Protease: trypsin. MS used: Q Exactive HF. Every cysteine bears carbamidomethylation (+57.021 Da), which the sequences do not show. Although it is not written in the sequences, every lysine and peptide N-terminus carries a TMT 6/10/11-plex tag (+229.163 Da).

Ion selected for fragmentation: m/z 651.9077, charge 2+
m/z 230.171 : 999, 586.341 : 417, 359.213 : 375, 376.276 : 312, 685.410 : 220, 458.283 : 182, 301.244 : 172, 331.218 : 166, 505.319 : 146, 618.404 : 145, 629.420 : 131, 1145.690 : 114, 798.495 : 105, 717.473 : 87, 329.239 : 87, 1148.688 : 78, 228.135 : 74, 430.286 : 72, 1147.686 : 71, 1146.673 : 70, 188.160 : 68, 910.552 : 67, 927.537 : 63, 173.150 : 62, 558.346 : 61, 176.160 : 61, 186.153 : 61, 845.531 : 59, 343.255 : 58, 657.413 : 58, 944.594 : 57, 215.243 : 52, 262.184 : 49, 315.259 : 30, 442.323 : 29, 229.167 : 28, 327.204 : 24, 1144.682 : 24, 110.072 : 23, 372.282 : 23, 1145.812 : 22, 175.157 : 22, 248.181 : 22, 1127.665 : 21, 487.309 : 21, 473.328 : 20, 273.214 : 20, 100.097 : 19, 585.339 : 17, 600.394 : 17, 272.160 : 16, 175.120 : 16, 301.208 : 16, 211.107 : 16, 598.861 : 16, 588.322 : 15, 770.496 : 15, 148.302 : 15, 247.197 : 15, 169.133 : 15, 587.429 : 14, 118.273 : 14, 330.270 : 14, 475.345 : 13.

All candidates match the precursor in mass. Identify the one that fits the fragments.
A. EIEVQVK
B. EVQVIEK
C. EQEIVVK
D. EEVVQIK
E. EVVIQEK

It is B, EVQVIEK.

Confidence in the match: secure, 99%
What each peak is:
* 230.17 = whole tag
* 586.34 = b3
* 359.21 = b1
* 376.28 = y1
* 685.41 = b4
* 458.28 = b2
* 331.22 = a1
* 505.32 = y2
* 618.40 = y3
* 798.50 = b5
* 717.47 = y4
* 228.14 = internal-VQ
* 430.29 = a2
* 927.54 = b6
* 558.35 = a3
* 845.53 = y5
* 657.41 = a4
* 944.59 = y6
* 327.20 = internal-VQV
* 487.31 = y2-H2O
* 600.39 = y3-H2O
* 770.50 = a5